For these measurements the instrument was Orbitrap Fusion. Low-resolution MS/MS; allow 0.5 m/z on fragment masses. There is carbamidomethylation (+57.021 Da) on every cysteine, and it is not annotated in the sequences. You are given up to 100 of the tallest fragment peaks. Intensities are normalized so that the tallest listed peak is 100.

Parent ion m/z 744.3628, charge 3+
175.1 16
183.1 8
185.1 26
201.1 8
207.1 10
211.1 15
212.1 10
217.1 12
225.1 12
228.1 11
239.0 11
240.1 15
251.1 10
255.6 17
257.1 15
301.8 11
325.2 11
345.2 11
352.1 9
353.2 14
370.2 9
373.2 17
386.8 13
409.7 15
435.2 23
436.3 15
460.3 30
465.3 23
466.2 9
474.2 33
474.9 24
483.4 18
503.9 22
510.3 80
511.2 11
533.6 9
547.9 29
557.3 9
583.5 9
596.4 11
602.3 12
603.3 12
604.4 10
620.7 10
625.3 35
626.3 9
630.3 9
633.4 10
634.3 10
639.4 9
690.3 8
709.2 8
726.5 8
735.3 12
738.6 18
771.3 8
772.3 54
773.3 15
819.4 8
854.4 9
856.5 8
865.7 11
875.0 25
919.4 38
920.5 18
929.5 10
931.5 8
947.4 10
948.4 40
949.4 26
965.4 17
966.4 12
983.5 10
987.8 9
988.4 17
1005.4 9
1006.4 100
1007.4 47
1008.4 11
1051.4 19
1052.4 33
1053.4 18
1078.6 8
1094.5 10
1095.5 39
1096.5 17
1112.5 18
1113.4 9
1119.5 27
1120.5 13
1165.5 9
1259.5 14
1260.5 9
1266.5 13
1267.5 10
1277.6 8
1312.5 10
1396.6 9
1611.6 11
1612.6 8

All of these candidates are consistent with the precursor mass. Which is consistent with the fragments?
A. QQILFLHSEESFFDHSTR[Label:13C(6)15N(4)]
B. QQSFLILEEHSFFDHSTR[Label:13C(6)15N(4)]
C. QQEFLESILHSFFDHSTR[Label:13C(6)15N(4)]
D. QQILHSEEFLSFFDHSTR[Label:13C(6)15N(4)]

Candidate D. Looking at matched b and y ions, we get 22 for A, 17 for B, 17 for C and 27 for D.

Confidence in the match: 0.99
Ions assigned: 185.1 = y1 | 239.0 = b2-H2O | 240.1 = b2-NH3 | 255.6 = y4^2+ | 257.1 = b2 | 352.1 = b3-H2O | 370.2 = b3 | 373.2 = y3 | 386.8 = y6^2+ | 460.3 = y7^2+ | 483.4 = b8^2+ or b4 | 503.9 = y8^2+ | 510.3 = y4 | 511.2 = y4 iso1 | 547.9 = b9-H2O^2+ | 602.3 = b5-H2O | 625.3 = y5 | 626.3 = y5 iso1 | 690.3 = b6-NH3 | 738.6 = prec-H2O^3+ | 772.3 = y6 | 773.3 = y6 iso1 | 875.0 = y14^2+ | 919.4 = y7 | 920.5 = y7 iso1 | 931.5 = y15^2+ | 948.4 = b8-NH3 | 949.4 = b8-NH3 iso1 | 965.4 = b8 | 966.4 = b8 iso1 | 988.4 = y8-H2O or y16^2+ | 1006.4 = y8 | 1007.4 = y8 iso1 | 1052.4 = y17^2+ | 1094.5 = b9-H2O | 1112.5 = b9 | 1113.4 = b9 iso1 | 1119.5 = y9 | 1120.5 = y9 iso1 | 1266.5 = y10 | 1267.5 = y10 iso1 | 1611.6 = y13 | 1612.6 = y13 iso1